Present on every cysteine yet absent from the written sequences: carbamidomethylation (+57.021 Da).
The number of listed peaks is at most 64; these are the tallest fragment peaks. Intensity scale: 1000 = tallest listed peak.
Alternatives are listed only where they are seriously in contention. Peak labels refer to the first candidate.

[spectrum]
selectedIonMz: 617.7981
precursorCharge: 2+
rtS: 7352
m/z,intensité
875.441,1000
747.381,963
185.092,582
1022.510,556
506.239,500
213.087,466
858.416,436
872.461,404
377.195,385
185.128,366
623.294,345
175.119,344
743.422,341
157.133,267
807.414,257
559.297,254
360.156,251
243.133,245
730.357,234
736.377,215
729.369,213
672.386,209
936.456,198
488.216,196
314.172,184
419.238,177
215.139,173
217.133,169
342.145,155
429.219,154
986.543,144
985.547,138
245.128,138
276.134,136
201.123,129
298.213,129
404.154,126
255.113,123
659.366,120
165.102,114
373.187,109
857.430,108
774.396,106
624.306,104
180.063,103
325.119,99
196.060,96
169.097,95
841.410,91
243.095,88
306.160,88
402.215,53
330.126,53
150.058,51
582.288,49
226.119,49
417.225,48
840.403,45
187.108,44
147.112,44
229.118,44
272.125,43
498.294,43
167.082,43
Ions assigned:
y1 +R: 175.119
y2 +M: 306.160
y3 +A: 377.195
y4 +E: 506.239
y6 +QL: 747.381
y7 +Q: 875.441
y8 +F: 1022.510
b2 +DP: 213.087
b3 +F: 360.156
b4 +Q: 488.216
y6-NH3: 730.357
y7-H2O: 857.430
y7-H2O^2: 429.219
b3-H2O: 342.145
a2: 185.092
internal LE-CO: 215.139
internal PF-CO: 217.133
internal LE: 243.133
internal PF: 245.128
internal FQ: 276.134
internal LEA: 314.172
internal PFQ: 373.187
Shortlist:
1. DPFQQLEAMR 99%
Chemical formula: C53H83N15O17S; Monoisotopic mass: 1233.5812 Da; Precursor mass error: +0.4 ppm; Explained intensity: 54%; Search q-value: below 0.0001; Source protein: Adventurous gliding motility protein U (B9G79_11430, A0A1Z3N9J3); Position in protein: 868-877; Protein's organism: Bdellovibrio bacteriovorus
Apparently also in the isolation window: ALLEALGM[Oxidation]PFR/2 at m/z 617.34, with b2 185.128, b3 298.213, y3 419.238, b5 498.294, y5 623.294, y6 736.377, y7 807.414, y8 936.456

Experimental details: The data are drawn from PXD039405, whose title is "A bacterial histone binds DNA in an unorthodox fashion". Experimental condition: organism: Bdellovibrio bacteriovorus; material: cells; extract: whole cell extract; method: Q Exactive, HCD, 120 min gradient. For digestion, trypsin was used. Method used for fragmentation: HCD.